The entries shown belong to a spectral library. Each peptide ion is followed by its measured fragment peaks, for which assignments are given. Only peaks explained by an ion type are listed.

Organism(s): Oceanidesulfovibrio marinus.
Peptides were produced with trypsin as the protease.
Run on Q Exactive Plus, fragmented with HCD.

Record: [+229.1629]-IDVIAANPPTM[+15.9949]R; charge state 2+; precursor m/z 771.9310
- 104.05=10 [immonium M]
- 175.12=65 [y1]
- 230.17=119 [tag ion]
- 315.26=35 [a1]
- 343.25=58 [b1]
- 458.28=106 [b2]
- 553.31=33 [y5-CH4SO]
- 557.35=45 [b3]
- 600.28=12 [y5-NH3]
- 617.31=26 [y5]
- 670.43=26 [b4]
- 738.39=12 [y7-CH4SO]
- 739.93=999 [precursor-CH4SO^2]
- 741.47=26 [b5]
- 809.43=16 [y8-CH4SO]
- 812.51=33 [b6]
- 898.56=14 [a7]
- 922.51=20 [y9-CH4SO]
- 926.55=69 [b7]
- 1021.58=31 [y10-CH4SO]
- 1085.57=11 [y10]
- 1136.60=33 [y11-CH4SO]
- 1200.61=15 [y11]
Match probability: 99%

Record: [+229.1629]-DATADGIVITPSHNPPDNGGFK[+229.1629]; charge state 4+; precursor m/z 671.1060
- 110.07=273 [immonium H]
- 120.08=273 [immonium F]
- 230.17=262 [tag ion]
- 376.27=428 [y1]
- 436.19=205 [int PSHN]
- 517.28=157 [b3]
- 523.34=127 [y2]
- 530.78=294 [y8^2]
- 580.36=102 [y3]
- 637.39=128 [y4]
- 703.35=148 [b5]
- 748.38=314 [y12^2]
- 760.37=999 [b6]
- 798.90=206 [y13^2]
- 845.46=106 [a7]
- 855.44=135 [y14^2]
- 873.45=703 [b7]
- 963.51=102 [y7]
- 972.52=302 [b8]
- 1060.56=497 [y8]
Match probability: 99%

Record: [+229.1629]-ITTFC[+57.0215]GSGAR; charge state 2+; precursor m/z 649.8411
- 112.09=77 [immonium R-NH3]
- 120.08=82 [immonium F]
- 133.04=70 [immonium C(cam)]
- 157.11=57 [y1-H2O]
- 158.09=169 [y1-NH3]
- 175.12=574 [y1]
- 229.13=87 [y2-NH3]
- 230.17=999 [tag ion]
- 286.15=140 [y3-NH3]
- 303.18=41 [y3]
- 315.26=449 [a1]
- 343.25=636 [b1]
- 373.18=56 [y4-NH3]
- 390.21=40 [y4]
- 430.20=64 [y5-NH3]
- 444.30=205 [b2]
- 447.23=84 [y5]
- 545.35=118 [b3]
- 590.23=38 [y6-NH3]
- 607.26=46 [y6]
- 640.83=324 [precursor-H2O^2]
- 692.42=192 [b4]
- 754.33=103 [y7]
- 852.45=112 [b5]
- 855.38=138 [y8]
- 909.47=104 [b6]
- 956.43=664 [y9]
- 968.51=47 [a7]
- 996.50=85 [b7]
- 1053.53=135 [b8]
- 1124.55=119 [b9]
Match probability: 99%